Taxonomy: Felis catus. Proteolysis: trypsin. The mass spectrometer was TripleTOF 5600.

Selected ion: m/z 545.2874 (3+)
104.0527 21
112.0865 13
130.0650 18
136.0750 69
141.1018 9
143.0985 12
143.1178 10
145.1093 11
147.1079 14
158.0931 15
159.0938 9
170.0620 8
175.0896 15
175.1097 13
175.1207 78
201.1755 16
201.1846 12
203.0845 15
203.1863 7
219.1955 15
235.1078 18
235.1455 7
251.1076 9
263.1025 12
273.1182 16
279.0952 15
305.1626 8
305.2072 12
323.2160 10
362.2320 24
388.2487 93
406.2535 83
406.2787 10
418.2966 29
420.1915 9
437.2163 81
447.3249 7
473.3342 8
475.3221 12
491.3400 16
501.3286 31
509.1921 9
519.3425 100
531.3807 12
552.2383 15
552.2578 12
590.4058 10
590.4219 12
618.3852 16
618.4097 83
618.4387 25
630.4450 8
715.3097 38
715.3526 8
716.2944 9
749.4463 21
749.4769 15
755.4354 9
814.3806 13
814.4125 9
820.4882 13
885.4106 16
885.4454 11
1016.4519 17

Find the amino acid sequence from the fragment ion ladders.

Precursor m/z 545.2874, charge 3+, neutral mass 1632.840 Da.

The y series goes from the C-terminus, and its starting value is water plus a proton (19.018):
y1 175.1207: +156.1029 = R
y3 437.2163: +262.0956 = possibly D + F, or M + M (order not shown)
y4 552.2383: +115.0220 = D
y5 715.3097: +163.0714 = Y
y6 814.3806: +99.0709 = V
y7 885.4106: +71.0300 = A
y8 1016.4519: +131.0413 = M
MH+ minus the last y ion: 617.40 = a stretch that the mass alone does not identify

b ladder from the N-terminus, baseline proton = 1.007:
b1 406.2535: +405.2462 = T with the terminal +304.21
b2 519.3425: +113.0890 = L/I
b3 618.4097: +99.0672 = V
b4 749.4463: +131.0366 = M
b5 820.4882: +71.0419 = A

Combined: [iTRAQ8plex]-TLVMAVYD[262.0956 Da]R. These steps give only the mass of each gap. Any L could be I.

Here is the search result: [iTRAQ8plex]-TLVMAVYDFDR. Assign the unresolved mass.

FD accounts for the 262.0956 gap (calc. 262.095).
Peptide mass: 1632.849 Da (calculated).

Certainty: 99%
Peaks accounted for: 104.0527 is imm. M, 112.0865 is imm. R-NH3, 136.0750 is imm. Y, 158.0931 is y1-NH3, 175.0896 is internal MA-CO, 175.1207 is y1, 203.0845 is internal MA, 235.1078 is internal DF-CO, 263.1025 is internal DF, 273.1182 is y2-NH3, 279.0952 is internal YD, 406.2535 is b1, 420.1915 is y3-NH3, 437.2163 is y3, 491.3400 is a2, 501.3286 is b2-H2O, 519.3425 is b2, 552.2383 is y4, 590.4219 is a3, 618.4097 is b3, 715.3097 is y5, 749.4463 is b4, 814.3806 is y6, 820.4882 is b5, 885.4106 is y7, 1016.4519 is y8